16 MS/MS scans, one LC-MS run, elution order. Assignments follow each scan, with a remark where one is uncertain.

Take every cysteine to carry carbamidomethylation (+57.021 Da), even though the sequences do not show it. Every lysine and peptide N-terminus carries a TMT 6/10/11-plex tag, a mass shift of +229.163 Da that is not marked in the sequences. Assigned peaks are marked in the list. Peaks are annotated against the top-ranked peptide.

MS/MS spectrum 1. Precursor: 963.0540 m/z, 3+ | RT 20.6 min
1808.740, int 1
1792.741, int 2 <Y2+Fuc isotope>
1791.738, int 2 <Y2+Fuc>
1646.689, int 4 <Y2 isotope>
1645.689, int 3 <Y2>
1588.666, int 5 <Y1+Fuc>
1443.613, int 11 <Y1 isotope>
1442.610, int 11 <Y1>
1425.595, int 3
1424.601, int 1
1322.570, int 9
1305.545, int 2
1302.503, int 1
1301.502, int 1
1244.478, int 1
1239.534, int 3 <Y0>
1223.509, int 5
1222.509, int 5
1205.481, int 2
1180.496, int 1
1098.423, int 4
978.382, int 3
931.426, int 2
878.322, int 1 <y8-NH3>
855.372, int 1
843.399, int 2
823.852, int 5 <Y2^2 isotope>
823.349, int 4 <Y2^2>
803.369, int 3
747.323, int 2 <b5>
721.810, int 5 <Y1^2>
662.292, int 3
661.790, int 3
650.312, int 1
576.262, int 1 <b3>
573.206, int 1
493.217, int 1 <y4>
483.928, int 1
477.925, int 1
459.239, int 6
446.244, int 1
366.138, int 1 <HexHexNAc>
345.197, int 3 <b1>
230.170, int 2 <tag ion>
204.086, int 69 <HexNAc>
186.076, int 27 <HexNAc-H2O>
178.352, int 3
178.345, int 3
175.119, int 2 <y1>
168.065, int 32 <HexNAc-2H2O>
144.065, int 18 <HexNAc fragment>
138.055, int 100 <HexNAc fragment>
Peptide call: DACGN[+1647.6132]GTCR
Posterior probability: 0.90
Modified residues: an N-glycan of composition HexNAc5Hex3Fuc1 on N5
Elemental formula: C107[13C]4H184N21[15N]O62S2
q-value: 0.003
Residues the ladder does not order: A2-C3, G4-N5, G6-C8

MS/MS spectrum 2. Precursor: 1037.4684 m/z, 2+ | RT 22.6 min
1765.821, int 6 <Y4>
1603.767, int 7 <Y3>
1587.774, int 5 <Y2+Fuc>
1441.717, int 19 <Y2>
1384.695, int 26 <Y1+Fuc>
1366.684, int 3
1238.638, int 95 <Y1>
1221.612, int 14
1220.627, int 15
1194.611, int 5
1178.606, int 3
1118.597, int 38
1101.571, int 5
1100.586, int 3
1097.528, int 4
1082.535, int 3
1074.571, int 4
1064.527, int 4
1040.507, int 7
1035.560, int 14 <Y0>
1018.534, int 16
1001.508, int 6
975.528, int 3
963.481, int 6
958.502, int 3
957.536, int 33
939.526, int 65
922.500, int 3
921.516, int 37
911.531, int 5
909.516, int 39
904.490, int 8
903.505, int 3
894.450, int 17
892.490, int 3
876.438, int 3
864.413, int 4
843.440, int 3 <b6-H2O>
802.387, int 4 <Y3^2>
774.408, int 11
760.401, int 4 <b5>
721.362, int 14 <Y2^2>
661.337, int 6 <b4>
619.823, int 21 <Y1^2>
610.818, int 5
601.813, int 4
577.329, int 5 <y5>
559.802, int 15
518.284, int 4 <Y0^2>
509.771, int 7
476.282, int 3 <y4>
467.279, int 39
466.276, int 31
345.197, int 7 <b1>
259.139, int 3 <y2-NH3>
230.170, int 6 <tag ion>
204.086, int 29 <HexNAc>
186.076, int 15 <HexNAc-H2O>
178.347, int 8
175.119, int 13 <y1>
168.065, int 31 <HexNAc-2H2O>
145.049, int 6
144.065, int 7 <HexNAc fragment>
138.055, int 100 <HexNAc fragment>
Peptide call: DN[+1038.3751]TTVTR
Posterior probability: 0.90
Modified residues: an N-glycan of composition HexNAc2Hex3Fuc1 on N2
Elemental formula: C79[13C]4H141N14[15N]O45
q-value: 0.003
Species: Homo sapiens
Residues the ladder does not order: none

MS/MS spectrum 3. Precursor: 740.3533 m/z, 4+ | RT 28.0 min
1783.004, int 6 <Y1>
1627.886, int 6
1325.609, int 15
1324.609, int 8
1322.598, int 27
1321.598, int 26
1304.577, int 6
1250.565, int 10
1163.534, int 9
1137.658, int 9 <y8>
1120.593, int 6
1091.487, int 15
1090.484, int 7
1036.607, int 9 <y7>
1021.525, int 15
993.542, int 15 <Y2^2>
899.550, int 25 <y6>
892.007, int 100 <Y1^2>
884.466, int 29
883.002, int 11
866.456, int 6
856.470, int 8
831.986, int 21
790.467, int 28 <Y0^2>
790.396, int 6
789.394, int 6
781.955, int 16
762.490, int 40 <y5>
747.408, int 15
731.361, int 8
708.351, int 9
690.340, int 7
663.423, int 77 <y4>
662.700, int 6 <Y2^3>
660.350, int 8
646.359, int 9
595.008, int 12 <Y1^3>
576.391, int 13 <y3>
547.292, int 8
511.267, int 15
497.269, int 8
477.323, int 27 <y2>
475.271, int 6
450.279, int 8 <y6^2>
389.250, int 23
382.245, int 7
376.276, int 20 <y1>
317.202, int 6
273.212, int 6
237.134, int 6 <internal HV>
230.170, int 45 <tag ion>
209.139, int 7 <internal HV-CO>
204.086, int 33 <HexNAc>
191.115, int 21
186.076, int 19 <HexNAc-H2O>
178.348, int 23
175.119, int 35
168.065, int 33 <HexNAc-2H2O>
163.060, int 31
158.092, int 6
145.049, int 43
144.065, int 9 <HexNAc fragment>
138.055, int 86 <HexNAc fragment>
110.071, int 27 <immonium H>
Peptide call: N[+1378.4757]VTHHVSVTK
Posterior probability: 0.90
Modified residues: an N-glycan of composition HexNAc2Hex6 on N1
Elemental formula: C116[13C]8H206N20[15N]2O59
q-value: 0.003
Species: Homo sapiens
Residues the ladder does not order: N1-V2

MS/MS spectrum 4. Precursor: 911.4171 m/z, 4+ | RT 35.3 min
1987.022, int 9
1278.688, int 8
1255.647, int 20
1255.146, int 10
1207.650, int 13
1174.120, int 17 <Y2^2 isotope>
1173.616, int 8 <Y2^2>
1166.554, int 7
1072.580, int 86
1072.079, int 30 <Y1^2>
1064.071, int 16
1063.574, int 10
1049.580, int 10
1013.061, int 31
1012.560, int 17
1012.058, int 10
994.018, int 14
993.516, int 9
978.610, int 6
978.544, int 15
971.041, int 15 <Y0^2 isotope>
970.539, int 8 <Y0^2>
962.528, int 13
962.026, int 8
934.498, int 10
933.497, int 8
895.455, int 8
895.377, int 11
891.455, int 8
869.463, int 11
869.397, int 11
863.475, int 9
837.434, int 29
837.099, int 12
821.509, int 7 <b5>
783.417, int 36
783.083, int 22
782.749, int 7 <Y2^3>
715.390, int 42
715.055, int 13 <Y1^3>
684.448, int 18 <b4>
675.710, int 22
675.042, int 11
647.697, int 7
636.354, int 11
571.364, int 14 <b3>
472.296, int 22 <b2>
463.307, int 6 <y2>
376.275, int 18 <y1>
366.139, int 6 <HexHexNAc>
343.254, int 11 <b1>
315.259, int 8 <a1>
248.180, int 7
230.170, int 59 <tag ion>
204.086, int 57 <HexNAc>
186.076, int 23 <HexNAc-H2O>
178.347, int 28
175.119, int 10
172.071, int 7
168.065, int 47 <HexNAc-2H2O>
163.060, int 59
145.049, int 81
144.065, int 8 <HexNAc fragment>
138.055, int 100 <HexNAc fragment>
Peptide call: IEVLHRPEN[+1702.5813]CSK
Posterior probability: 0.90
Modified residues: an N-glycan of composition HexNAc2Hex8 on N9
Elemental formula: C142[13C]8H250N24[15N]2O74S
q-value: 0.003
Residues the ladder does not order: R6-C10

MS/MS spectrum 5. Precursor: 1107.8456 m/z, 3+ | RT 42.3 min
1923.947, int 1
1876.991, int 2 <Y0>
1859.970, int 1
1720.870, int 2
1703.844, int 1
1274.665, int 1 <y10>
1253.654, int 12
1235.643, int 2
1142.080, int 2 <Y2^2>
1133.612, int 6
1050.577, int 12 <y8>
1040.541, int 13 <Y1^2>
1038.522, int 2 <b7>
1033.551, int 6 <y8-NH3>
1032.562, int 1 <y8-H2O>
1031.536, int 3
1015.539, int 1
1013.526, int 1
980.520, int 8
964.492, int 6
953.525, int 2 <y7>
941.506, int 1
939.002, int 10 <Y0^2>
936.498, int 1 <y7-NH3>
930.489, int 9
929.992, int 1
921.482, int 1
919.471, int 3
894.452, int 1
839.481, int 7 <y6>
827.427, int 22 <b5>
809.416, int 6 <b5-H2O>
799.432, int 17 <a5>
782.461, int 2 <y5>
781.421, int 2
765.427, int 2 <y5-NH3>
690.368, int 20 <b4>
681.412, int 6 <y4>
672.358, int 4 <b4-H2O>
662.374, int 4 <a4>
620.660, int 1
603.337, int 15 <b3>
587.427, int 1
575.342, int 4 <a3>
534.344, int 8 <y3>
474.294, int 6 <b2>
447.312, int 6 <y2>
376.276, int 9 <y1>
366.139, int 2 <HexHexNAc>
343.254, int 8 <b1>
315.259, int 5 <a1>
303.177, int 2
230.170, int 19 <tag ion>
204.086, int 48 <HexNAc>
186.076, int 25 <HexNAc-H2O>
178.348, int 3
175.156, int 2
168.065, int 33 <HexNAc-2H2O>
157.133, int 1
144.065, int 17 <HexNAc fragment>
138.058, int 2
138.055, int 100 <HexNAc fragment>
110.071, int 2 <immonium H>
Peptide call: IMESHPNGTFSAK plus an N-glycan near 1445 Da; its composition is open
Posterior probability: 0.90

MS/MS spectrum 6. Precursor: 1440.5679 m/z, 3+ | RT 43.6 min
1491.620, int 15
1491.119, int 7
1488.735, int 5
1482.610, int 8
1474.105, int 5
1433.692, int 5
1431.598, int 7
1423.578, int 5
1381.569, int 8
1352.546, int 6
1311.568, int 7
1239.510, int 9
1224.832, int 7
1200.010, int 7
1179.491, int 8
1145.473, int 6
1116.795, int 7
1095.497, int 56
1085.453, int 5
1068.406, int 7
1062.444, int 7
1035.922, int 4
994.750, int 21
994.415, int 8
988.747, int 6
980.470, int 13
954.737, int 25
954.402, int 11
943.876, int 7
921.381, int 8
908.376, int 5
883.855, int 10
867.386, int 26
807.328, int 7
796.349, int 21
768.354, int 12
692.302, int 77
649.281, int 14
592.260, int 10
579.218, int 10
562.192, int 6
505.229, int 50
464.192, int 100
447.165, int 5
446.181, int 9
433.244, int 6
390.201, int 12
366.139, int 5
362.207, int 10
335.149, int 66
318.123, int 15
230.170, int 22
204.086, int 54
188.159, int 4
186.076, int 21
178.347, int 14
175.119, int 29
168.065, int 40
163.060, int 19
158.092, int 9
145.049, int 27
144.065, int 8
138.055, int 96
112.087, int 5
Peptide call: unknown

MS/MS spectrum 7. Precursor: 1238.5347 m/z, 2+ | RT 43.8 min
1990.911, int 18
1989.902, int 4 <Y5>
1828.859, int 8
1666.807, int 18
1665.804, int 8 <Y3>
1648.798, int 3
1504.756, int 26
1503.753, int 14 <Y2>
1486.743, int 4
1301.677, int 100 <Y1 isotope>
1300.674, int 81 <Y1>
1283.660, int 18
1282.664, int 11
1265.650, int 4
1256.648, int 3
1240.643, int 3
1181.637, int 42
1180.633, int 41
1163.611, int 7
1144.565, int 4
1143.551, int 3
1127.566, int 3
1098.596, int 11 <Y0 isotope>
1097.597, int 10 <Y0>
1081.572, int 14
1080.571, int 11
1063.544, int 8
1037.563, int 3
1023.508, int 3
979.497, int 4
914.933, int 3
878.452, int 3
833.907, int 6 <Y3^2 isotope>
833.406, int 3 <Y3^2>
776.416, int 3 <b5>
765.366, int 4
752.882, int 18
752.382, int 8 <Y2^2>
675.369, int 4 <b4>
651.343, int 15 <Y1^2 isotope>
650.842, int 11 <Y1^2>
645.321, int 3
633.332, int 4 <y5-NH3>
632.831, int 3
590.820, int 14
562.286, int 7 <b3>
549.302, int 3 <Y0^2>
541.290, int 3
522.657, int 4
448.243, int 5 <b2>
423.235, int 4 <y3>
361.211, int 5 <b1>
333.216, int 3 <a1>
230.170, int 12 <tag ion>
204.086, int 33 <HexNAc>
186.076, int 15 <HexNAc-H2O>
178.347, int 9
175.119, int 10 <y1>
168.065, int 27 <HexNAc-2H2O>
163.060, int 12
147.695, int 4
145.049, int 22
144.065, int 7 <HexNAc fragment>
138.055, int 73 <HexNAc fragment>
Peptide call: MSN[+1378.4757]ITFR
Posterior probability: 0.90
Modified residues: an N-glycan of composition HexNAc2Hex6 on N3
Elemental formula: C97[13C]4H167N14[15N]O53S
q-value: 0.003
Species: Mus musculus
Residues the ladder does not order: none

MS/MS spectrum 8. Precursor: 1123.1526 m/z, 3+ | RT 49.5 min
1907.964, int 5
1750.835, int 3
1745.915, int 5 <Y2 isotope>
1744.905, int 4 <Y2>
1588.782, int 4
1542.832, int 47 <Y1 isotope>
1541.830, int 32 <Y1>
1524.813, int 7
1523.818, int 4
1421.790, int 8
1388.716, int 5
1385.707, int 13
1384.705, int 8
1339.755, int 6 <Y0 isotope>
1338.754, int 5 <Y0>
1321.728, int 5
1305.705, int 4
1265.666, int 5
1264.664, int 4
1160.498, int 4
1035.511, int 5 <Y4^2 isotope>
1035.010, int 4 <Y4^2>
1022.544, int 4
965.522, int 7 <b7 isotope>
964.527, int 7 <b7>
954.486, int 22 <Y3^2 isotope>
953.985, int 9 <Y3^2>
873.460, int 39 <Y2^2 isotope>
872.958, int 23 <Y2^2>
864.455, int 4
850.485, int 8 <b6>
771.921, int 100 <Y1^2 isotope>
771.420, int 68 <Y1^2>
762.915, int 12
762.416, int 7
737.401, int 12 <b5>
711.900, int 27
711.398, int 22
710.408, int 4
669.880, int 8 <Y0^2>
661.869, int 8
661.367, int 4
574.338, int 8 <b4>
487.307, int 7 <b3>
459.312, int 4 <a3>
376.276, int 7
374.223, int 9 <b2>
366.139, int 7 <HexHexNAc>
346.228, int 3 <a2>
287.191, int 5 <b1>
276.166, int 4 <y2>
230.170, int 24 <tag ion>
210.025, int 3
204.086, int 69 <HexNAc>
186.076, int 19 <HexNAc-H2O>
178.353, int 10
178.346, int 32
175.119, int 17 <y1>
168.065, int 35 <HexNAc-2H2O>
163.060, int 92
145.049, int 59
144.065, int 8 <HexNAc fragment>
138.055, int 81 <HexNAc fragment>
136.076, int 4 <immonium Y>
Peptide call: GSLSYLN[+2026.6870]VTR isolated at M+2
Posterior probability: 0.90
Modified residues: an N-glycan of composition HexNAc2Hex10 on N7
Elemental formula: C132[13C]4H226N17[15N]O78
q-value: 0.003
Species: Homo sapiens
Residues the ladder does not order: none

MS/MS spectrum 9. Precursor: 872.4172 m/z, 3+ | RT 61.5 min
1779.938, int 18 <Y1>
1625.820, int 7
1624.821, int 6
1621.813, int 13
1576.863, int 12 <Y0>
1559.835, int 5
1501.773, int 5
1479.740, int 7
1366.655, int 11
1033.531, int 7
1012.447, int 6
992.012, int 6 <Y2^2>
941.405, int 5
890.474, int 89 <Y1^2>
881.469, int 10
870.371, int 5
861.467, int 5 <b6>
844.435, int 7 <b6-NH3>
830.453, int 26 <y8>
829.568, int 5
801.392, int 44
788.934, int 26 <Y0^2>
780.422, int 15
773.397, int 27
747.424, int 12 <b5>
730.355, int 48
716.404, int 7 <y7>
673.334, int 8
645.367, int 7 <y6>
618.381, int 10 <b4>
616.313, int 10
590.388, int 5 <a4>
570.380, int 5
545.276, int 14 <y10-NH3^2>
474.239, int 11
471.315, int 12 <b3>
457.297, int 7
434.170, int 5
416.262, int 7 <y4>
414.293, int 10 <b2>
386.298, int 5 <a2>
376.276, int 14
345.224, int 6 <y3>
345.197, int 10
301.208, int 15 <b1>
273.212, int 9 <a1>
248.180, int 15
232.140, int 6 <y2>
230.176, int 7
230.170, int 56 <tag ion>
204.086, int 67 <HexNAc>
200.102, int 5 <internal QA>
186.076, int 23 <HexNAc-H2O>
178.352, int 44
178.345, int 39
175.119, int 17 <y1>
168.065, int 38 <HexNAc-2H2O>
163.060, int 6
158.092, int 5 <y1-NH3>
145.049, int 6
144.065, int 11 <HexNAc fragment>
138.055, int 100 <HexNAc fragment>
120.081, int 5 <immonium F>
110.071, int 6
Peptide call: ALGFENATQALGR, glycosylated (about 1038 Da of glycan, composition uncertain)
Posterior probability: 0.90

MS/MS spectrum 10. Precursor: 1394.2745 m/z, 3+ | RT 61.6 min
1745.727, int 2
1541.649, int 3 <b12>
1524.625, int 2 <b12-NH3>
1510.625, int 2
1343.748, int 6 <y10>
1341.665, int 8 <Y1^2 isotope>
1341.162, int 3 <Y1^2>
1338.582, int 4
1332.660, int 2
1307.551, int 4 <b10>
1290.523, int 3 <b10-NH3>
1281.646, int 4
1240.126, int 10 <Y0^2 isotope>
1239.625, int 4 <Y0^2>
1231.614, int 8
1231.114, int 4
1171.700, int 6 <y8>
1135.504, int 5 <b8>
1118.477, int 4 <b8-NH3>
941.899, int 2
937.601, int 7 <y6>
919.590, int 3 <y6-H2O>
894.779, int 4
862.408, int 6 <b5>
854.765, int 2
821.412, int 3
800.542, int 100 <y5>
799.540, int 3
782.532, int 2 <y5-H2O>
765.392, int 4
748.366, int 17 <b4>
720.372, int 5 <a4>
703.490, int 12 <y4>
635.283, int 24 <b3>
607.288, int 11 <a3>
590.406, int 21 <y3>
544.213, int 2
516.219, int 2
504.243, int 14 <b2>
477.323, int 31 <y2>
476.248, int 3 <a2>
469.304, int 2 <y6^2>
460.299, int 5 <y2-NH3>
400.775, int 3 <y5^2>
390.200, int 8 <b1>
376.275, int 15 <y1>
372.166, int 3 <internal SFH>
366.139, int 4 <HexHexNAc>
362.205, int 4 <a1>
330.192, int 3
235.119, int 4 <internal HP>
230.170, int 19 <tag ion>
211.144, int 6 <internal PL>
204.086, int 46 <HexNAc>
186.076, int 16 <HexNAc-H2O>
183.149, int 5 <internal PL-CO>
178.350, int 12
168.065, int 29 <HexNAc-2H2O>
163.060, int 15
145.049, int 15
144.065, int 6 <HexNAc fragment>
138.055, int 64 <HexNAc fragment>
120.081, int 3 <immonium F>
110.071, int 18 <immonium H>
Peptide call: CNMIN[+1702.5813]GTDGDSFHPLITK
Posterior probability: 0.90
Modified residues: an N-glycan of composition HexNAc2Hex8 on N5
Elemental formula: C165[13C]8H280N28[15N]2O83S2
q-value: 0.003
Species: Homo sapiens
Residues the ladder does not order: G6-D8, G9-D10, S11-F12

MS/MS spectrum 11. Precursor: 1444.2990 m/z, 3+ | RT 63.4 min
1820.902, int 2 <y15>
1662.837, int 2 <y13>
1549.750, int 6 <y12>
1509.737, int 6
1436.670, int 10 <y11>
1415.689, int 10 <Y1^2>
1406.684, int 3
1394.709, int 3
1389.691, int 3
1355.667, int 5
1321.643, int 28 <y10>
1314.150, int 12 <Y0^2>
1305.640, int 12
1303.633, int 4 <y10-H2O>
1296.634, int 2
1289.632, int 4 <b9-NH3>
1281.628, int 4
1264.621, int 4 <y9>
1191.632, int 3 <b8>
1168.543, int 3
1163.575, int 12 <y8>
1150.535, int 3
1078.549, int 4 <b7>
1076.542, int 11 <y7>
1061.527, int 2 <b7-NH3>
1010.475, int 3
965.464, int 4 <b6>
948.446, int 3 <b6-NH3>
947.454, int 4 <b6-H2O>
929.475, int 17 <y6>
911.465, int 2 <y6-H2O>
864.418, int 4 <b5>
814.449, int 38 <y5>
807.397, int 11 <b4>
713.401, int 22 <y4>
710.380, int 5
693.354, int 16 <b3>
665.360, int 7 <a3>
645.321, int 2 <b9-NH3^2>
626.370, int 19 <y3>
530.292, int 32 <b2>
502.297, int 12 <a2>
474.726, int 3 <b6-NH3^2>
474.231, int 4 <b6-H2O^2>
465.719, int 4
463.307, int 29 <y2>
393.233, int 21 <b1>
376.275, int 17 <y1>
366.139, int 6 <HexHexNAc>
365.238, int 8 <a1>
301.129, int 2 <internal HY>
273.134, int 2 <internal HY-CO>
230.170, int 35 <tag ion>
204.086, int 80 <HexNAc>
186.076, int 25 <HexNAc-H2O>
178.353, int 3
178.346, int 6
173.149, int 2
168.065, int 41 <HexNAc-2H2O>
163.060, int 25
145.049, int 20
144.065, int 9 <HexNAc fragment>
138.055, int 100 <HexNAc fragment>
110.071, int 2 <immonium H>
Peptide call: YHYN[+1702.5813]GTLLDGTSFDTSYSK isolated at M+1
Posterior probability: 0.90
Modified residues: an N-glycan of composition HexNAc2Hex8 on N4
Elemental formula: C177[13C]8H283N27[15N]2O88
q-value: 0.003
Species: Homo sapiens
Residues the ladder does not order: none

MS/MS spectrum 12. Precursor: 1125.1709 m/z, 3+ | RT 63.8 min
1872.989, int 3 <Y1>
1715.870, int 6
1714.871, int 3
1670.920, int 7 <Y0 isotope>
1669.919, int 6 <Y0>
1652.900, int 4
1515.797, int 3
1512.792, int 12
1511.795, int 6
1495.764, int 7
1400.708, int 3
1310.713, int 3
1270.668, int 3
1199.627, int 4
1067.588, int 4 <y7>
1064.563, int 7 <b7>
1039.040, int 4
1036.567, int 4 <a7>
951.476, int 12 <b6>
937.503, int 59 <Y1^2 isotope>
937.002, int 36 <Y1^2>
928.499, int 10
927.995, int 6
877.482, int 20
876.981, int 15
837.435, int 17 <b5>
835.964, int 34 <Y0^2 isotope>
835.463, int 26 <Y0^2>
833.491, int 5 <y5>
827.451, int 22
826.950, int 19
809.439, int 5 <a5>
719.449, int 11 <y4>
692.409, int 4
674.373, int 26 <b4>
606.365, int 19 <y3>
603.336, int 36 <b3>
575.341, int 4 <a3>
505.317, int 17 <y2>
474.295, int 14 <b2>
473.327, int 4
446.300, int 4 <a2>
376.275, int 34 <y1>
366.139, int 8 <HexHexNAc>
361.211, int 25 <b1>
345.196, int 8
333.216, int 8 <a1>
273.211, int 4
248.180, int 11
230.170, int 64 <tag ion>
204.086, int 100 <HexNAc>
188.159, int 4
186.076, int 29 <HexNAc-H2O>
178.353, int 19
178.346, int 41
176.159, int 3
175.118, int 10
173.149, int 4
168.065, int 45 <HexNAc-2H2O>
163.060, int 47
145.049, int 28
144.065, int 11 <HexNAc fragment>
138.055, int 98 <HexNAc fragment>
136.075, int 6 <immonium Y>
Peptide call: MLEAYN[+1702.5813]LTEK isolated at M+1
Posterior probability: 0.90
Modified residues: an N-glycan of composition HexNAc2Hex8 on N6
Elemental formula: C133[13C]8H232N16[15N]2O72S
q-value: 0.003
Residues the ladder does not order: none

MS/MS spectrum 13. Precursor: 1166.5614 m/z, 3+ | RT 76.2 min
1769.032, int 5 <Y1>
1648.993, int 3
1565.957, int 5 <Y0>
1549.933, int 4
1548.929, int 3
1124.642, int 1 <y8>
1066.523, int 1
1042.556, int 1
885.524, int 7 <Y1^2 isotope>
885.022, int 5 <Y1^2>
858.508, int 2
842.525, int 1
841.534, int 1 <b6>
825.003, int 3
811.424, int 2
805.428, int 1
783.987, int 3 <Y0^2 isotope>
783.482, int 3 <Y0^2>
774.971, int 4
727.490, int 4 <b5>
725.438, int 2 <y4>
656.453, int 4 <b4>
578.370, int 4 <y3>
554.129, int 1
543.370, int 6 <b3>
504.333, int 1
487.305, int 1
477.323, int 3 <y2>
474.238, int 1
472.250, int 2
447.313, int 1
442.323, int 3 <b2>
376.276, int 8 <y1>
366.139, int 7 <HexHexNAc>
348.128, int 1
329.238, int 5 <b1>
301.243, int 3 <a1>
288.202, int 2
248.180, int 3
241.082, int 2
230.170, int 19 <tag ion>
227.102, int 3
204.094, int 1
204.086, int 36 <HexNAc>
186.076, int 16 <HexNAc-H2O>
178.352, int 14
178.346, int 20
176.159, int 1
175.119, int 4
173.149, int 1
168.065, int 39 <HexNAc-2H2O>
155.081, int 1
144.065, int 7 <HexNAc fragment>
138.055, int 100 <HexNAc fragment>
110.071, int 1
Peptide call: VLTLANFTTK with an N-glycan of about 1931 Da, composition not settled, taking the precursor as the M+1 isotope peak
Posterior probability: 0.90

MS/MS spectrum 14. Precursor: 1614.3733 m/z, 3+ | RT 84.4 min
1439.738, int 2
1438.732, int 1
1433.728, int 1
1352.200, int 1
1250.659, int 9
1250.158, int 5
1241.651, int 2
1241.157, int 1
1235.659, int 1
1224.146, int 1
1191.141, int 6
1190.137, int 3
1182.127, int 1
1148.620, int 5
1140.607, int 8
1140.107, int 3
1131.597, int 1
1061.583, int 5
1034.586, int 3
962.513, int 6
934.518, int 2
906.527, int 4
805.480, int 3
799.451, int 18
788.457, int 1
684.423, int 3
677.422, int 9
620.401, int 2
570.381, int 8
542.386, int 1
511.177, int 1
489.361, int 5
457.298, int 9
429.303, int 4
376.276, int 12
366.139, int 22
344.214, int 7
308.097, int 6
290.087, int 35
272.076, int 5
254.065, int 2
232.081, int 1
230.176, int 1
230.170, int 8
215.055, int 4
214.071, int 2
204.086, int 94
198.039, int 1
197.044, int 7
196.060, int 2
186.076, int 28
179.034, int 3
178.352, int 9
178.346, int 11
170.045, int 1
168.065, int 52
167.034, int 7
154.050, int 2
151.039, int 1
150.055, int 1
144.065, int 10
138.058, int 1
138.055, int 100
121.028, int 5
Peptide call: unidentified

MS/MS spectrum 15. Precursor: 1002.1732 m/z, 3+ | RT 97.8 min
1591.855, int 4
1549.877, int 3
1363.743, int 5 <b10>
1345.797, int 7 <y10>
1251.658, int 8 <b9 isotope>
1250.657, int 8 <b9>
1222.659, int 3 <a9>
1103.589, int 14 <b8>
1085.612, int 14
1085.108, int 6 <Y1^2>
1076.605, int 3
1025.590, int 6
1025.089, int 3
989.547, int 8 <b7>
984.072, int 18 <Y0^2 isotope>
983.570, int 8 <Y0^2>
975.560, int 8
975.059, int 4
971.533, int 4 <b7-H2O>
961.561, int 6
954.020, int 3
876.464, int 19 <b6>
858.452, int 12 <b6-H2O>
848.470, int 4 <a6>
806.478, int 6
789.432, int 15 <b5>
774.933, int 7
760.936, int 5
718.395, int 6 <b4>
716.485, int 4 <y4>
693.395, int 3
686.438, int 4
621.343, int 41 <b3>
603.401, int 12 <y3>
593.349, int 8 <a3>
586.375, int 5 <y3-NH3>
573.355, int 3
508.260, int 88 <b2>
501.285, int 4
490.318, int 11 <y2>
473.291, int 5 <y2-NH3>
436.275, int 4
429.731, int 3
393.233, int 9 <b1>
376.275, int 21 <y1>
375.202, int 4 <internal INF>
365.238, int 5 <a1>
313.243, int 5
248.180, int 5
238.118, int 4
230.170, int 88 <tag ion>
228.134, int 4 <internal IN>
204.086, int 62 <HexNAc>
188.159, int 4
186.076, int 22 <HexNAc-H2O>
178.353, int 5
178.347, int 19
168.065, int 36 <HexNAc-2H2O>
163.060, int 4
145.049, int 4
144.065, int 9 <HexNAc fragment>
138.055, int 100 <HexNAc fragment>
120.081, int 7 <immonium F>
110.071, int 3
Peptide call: YDLPASINFILNK, glycosylated (about 1038 Da of glycan, composition uncertain)
Posterior probability: 0.90

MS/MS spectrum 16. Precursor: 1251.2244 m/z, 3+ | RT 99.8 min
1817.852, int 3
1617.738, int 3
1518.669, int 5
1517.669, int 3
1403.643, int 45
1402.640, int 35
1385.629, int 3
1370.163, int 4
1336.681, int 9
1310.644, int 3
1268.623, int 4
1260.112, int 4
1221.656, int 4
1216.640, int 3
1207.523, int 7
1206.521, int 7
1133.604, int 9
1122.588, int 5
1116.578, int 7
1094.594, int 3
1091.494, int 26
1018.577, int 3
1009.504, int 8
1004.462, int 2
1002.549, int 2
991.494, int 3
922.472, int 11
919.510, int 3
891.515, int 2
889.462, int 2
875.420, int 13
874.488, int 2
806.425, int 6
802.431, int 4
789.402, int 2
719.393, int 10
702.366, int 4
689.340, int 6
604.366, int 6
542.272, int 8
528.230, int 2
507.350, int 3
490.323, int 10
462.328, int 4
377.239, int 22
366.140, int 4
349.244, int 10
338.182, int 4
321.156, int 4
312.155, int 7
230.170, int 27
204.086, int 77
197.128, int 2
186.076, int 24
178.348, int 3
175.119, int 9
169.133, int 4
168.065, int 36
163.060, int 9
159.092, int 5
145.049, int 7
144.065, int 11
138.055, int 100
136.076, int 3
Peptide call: no confident match

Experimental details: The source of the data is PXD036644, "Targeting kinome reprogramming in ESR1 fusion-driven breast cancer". Species in the dataset: Homo sapiens and Mus musculus. The study profiles proteome, phosphoproteome and enriched kinome of estrogen receptor-positive breast cancer patient-derived xenograft tumors, including ESR1 fusion-driven models, to find kinase reprogramming that could be targeted. Tumors were compared in multiplexed TMT experiments with deep fractionation and by targeted kinobead assays. Conditions of this sample: material: patient-derived xenograft tumor; clinical group: ER-positive breast cancer; fraction: 04. Proteolytic enzyme: trypsin. Precursors were fragmented using HCD; instrument: LTQ Orbitrap.